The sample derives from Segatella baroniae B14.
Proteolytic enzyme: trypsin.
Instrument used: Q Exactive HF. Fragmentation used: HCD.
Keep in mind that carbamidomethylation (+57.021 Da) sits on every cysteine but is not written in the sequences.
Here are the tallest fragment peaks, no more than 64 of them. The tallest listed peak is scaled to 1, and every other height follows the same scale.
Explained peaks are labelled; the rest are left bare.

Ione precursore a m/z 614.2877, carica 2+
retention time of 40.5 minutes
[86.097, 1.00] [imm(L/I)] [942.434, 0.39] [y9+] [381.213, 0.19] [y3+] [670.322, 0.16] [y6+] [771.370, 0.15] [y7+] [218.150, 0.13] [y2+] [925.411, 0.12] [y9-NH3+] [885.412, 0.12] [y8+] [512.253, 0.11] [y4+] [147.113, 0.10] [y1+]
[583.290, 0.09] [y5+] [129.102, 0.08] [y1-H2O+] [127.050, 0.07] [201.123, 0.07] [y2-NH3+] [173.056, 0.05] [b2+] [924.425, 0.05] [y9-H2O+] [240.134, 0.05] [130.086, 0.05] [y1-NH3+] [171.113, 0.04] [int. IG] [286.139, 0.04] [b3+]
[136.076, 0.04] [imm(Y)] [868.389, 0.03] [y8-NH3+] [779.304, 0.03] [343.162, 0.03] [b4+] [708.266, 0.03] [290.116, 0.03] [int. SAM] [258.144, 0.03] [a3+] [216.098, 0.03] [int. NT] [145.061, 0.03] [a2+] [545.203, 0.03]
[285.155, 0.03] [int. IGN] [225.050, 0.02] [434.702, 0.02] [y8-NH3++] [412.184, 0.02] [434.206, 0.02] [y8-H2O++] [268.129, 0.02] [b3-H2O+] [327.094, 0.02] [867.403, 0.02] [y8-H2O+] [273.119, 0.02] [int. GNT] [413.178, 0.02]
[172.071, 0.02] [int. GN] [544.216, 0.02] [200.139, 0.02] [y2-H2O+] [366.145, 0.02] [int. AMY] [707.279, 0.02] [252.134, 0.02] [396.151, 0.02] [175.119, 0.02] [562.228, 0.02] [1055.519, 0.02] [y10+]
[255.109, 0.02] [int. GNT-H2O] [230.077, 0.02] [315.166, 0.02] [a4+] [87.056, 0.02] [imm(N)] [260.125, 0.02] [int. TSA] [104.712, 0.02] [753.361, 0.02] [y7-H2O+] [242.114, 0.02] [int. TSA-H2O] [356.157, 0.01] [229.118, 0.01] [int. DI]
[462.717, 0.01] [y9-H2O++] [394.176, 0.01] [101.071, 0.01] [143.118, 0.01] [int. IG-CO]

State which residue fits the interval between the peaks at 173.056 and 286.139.
Gap of 113.083 observed, consistent with residue mass 113.084 for leucine or isoleucine (L/I).

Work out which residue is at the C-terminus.
Lysine, K.

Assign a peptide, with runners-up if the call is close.
  GDIGNTSAMYAK 0.99